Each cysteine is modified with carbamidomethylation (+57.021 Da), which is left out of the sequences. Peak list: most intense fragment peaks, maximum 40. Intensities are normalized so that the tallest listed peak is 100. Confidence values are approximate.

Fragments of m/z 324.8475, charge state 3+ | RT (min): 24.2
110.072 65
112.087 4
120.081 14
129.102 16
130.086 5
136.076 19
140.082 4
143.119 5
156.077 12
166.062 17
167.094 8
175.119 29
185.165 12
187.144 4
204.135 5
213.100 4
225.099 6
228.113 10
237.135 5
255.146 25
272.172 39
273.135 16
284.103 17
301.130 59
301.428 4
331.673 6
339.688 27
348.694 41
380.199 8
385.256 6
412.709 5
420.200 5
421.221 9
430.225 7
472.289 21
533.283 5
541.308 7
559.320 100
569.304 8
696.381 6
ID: IYHSSLPR [99%]
Formula: C44H69N13O12
Calculated mass: 971.5189 Da
Error: +1.9 ppm
Bond coverage: 7 of 7
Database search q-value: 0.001
Species: Equus caballus
Neutral mass: 971.521 Da
Ions assigned:
m/z 110.072: imm H
m/z 112.087: imm R-NH3
m/z 136.076: imm Y
m/z 175.119: y1
m/z 225.099: int. HS
m/z 255.146: y2-NH3
m/z 272.172: y2
m/z 273.135: int. YH-CO
m/z 301.130: int. YH
m/z 339.688: y6-H2O 2+
m/z 348.694: y6 2+
m/z 385.256: y3
m/z 421.221: y7-H2O 2+
m/z 430.225: y7 2+
m/z 472.289: y4
m/z 541.308: y5-H2O
m/z 559.320: y5
m/z 696.381: y6

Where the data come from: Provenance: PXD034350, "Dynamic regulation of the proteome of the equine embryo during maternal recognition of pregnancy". The material is from Equus caballus. Experimental condition: material: embryo (conceptus). For digestion, trypsin was used. MS2 spectra: HCD, acquired on Q Exactive HF.